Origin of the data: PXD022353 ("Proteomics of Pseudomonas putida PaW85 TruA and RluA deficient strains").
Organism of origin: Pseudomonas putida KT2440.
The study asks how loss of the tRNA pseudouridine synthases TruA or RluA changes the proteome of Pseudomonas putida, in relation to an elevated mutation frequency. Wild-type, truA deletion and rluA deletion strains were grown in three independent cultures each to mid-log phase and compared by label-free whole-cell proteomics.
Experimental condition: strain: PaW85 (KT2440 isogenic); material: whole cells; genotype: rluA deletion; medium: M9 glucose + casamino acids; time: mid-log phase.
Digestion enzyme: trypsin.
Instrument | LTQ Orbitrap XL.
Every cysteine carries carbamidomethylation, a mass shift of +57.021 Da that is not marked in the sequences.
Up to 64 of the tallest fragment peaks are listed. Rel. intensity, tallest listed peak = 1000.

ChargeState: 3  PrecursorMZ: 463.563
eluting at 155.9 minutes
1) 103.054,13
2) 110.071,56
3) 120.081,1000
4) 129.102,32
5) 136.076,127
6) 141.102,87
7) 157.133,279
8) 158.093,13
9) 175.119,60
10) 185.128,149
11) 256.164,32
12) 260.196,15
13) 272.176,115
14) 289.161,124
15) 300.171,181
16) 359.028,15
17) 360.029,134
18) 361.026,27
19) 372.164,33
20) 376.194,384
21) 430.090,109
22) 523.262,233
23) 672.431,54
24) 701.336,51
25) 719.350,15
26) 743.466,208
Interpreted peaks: [(175.119, "y1"), (289.161, "y3"), (376.194, "y4"), (523.262, "y5"), (372.164, "b3"), (719.350, "b6"), (158.093, "y1-NH3"), (701.336, "b6-H2O"), (110.071, "H immonium"), (120.081, "F immonium"), (136.076, "Y immonium")]
Proposed peptides:
1. YAHVTFFFSGGR (99%)
Source protein: 2,3-bisphosphoglycerate-independent phosphoglycerate mutase (gpmI, Q88CX4) | Precursor neutral mass: 1387.667 Da